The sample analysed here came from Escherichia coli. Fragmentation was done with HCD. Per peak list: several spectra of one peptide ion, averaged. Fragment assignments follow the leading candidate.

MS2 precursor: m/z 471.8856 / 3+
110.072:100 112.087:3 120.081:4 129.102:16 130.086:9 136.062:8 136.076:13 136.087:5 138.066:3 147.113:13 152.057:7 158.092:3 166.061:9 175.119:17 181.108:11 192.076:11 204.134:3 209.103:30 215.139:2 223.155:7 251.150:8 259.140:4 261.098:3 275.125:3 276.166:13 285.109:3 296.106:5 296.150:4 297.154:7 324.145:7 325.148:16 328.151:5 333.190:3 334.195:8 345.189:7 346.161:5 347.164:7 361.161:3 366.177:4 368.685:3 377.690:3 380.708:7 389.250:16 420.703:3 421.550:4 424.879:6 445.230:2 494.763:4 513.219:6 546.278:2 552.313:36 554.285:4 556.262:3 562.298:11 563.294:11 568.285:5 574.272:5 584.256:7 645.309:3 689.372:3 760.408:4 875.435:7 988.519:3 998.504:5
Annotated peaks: 175.119 is y1 | 276.166 is y2 | 389.250 is y3 | 552.313 is y4 | 689.372 is y5 | 345.189 is y5++ | 760.408 is y6 | 380.708 is y6++ | 875.435 is y7 | 988.519 is y8 | 494.763 is y8++ | 209.103 is b2 | 158.092 is y1-NH3 | 259.140 is y2-NH3 | 181.108 is a2 | 215.139 is internal IT | 110.072 is H immonium | 112.087 is R-NH3 immonium | 136.076 is Y immonium
Matches:
#1 AHH[+79.9663]LDAHYITR (near certain)
Mods: phosphorylation on H3 | Elemental formula: C59H89N20O19P | Bonds covered: 9 of 10 | Source protein: Bifunctional chorismate mutase/prephenate dehydratase (pheA, P0A9J8) | Residues whose order the peaks leave open: A1-H2